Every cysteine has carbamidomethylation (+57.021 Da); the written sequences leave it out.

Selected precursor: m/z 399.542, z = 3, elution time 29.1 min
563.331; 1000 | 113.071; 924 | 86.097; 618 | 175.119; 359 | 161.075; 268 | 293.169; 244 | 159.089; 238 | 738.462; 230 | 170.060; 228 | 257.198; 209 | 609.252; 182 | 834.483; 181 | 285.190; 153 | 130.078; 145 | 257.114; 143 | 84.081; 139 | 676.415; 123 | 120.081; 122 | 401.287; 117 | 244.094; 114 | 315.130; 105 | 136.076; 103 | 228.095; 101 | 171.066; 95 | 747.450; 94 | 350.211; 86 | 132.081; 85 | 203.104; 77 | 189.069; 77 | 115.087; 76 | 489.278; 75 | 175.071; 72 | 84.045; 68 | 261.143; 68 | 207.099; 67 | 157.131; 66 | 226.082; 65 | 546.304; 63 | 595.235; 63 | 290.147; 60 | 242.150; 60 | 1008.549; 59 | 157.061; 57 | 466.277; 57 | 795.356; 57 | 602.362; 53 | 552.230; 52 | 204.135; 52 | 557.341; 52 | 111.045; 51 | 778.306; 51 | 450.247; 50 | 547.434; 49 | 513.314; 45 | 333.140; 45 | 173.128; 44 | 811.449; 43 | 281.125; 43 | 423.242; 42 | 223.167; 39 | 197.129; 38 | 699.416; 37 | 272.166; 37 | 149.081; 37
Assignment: GMSSSALPYKR (prob. 0.99)
PTMs: none
Share of listed intensity explained: 38%
Cleavages seen: 7 of 10
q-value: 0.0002
Precursor neutral mass: 1195.604 Da
Peak labels:
  84.08 imm K-NH3
  86.10 imm L/I
  136.08 imm Y
  161.08 a_2
  175.12 y_1
  189.07 b_2
  333.14 int SSSA
  466.28 y_3
  546.30 y_4-NH3
  563.33 y_4
  676.42 y_5
  747.45 y_6
  834.48 y_7
  1008.55 y_9

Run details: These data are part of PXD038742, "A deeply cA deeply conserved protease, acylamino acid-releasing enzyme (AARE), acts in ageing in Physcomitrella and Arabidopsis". The digestion used trypsin. Instrument | Q Exactive.